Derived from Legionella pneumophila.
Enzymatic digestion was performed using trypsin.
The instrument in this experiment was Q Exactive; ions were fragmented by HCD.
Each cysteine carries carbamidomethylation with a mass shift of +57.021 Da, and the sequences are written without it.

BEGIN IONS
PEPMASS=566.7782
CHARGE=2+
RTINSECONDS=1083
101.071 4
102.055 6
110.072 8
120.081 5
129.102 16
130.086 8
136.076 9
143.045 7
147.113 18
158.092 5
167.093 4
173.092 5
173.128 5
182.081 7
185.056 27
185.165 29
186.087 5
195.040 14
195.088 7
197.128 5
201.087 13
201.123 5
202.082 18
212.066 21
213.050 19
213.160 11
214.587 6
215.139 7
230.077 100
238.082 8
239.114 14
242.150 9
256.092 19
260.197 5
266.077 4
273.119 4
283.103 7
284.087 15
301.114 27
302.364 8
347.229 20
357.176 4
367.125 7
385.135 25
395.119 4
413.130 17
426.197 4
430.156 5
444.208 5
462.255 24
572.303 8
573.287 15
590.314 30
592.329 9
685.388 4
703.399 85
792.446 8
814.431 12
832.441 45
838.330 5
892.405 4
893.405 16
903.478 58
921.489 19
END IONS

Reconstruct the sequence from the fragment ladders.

The precursor ion (m/z 566.7782, charge 2+) has a neutral mass of 1131.542 Da.

y ions read from the C-terminal end; the starting point is water plus a proton (19.018):
y1 147.113: +128.095 = K
y2 260.197: +113.084 = L/I
y3 347.229: +87.032 = S
y4 462.255: +115.026 = D
y5 590.314: +128.059 = Q
y6 703.399: +113.085 = L/I
y7 832.441: +129.042 = E
y8 903.478: +71.037 = A
From the last y ion to the whole peptide (MH+): 229.07 = a gap that could be D + N

b ions read from the N-terminal end; the starting point is a proton (1.007):
b2 230.077: +229.070 = a gap that could be D + N
b3 301.114: +71.037 = A
b4 430.156: +129.042 = E

Combined: [229.070]AELQDSLK. These steps give only the mass of each gap. Each L may be isoleucine.

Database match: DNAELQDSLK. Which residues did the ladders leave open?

229.070: DN, 229.070 by calculation
Peptide mass: 1131.541 Da (calculated).

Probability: 0.99
Peaks accounted for: 230.077 is b2, 703.399 is y6, 903.478 is y8, 832.441 is y7, 590.314 is y5, 301.114 is b3, 462.255 is y4, 212.066 is b2-H2O, 347.229 is y3, 213.050 is b2-NH3, 147.113 is y1, 202.082 is a2, 413.130 is b4-NH3, 129.102 is y1-H2O, 284.087 is b3-NH3, 573.287 is y5-NH3, 201.087 is int AE, 814.431 is y7-H2O, 242.150 is int LQ, 130.086 is y1-NH3, 572.303 is y5-H2O, 283.103 is b3-H2O, 102.055 is E immonium, 158.092 is int NA-CO, 260.197 is y2, 201.123 is int SL, 173.092 is int AE-CO, 173.128 is int SL-CO, 430.156 is b4, 444.208 is int LQDS, 186.087 is int NA, 101.071 is Q immonium, 273.119 is a3, 685.388 is y6-H2O, 357.176 is int LQD